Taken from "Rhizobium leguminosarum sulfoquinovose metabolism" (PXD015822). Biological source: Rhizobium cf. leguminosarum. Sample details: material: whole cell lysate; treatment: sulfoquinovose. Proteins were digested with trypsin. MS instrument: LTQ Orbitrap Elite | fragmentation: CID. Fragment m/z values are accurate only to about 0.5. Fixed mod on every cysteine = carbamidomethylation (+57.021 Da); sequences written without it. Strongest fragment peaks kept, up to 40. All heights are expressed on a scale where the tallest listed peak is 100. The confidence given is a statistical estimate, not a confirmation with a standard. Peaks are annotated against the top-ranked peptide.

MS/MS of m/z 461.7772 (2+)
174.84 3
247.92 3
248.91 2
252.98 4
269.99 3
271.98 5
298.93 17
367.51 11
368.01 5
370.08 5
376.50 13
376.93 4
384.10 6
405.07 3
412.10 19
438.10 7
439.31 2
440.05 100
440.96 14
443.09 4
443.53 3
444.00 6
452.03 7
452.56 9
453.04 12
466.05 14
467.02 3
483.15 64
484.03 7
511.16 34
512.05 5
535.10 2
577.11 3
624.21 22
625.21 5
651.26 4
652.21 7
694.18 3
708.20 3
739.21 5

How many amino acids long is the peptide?
9 residues in total.

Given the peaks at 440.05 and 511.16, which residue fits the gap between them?
Delta = 71.11; match: alanine (A) (residue mass 71.04).

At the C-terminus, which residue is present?
Arginine, R.

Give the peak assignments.
| m/z | ion |
|---|---|
| 174.84 | y1 +R |
| 271.98 | y2 +P |
| 440.05 | y4 +PA |
| 511.16 | y5 +A |
| 624.21 | y6 +L |
| 376.50 | y7^2 +Q |
| 405.07 | y8^2 +G |
| 298.93 | b3 +LGQ |
| 412.10 | b4 +L |
| 483.15 | b5 +A |
| 651.26 | b7 +PA |
| 466.05 | b5-NH3 |
| 384.10 | a4 |
| 452.56 | prec-H2O^2 |
| 440.96 | y4+i |
| 467.02 | b5-NH3+i |
| 484.03 | b5+i |
| 512.05 | y5+i |
| 625.21 | y6+i |

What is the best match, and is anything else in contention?
LGQLAPAPR
Match confidence: 0.99
Other possibilities: n/a

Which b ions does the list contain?
b3, b4, b5 and b7.

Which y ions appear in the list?
y1, y2, y4, y5, y6, y7 and y8.